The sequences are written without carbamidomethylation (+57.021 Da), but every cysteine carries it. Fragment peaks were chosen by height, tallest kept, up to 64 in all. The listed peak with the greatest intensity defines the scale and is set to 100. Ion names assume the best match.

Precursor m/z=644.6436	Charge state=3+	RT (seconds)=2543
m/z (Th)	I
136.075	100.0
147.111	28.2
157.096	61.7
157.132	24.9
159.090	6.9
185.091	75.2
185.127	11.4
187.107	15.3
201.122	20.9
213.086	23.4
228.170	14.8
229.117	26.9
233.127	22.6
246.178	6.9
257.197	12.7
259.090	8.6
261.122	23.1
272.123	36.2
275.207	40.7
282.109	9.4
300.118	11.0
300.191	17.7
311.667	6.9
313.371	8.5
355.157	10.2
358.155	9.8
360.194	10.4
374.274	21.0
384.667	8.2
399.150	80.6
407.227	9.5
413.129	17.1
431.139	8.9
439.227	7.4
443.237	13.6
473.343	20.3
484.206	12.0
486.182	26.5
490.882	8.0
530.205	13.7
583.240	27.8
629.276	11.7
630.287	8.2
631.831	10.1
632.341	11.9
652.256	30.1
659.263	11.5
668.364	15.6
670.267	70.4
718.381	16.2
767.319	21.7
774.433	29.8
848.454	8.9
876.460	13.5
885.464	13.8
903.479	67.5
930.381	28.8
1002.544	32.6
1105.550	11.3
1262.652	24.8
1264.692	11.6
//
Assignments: 136.08: imm Y; 399.15: internal PDAD; 185.09: b_2; 670.27: b_7; 903.48: y_8; 157.10: a_2; 275.21: y_2; 272.12: b_3; 1002.54: y_9; 652.26: b_7-H2O; 774.43: y_7; 930.38: b_9; 147.11: y_1; 229.12: internal VE; 1262.65: y_11; 213.09: internal PD; 261.12: internal PY; 233.13: internal PY-CO; 767.32: b_8; 374.27: y_3; 201.12: internal VE-CO; 473.34: y_4; 228.17: internal VK; 885.46: y_8-H2O; 443.24: y_8-H2O^2; 257.20: y_2-H2O; 484.21: b_5; 659.26: internal PDADPY; 300.12: internal SPD; 631.83: y_11^2; 282.11: internal SPD-H2O; 431.14: internal EEGD; 259.09: internal EE
Assignment: SPSPDADPYVEEGDVVKK
Confidence: almost certain
Other candidates: none in contention
Mods: none | Theoretical neutral mass: 1930.9160 Da | Error: -3.6 ppm | Share of listed intensity explained: 74% | Bonds covered: 12 of 17 | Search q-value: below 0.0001 | Protein: Biotin carboxyl carrier protein of acetyl-CoA carboxylase (accB, A0A0K2GC14) | Taxon: Nitrospira moscoviensis | Observed mass: 1930.909 Da

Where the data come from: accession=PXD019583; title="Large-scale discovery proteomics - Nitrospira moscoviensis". Organism: Nitrospira moscoviensis. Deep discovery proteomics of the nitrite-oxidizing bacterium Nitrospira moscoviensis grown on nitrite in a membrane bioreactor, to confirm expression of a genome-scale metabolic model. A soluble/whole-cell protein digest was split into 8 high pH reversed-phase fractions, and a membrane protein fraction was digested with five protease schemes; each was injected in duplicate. Recorded for this sample: run type: fraction series; strain: M-1; genome: NZ_CP011801.1; material: cells; medium: NOB mineral salts medium with nitrite; setting: membrane bioreactor, steady state; extract: soluble protein fraction, high pH reversed-phase fractionated; fraction: high pH fraction 8. Digestion: trypsin. Measured on Q Exactive.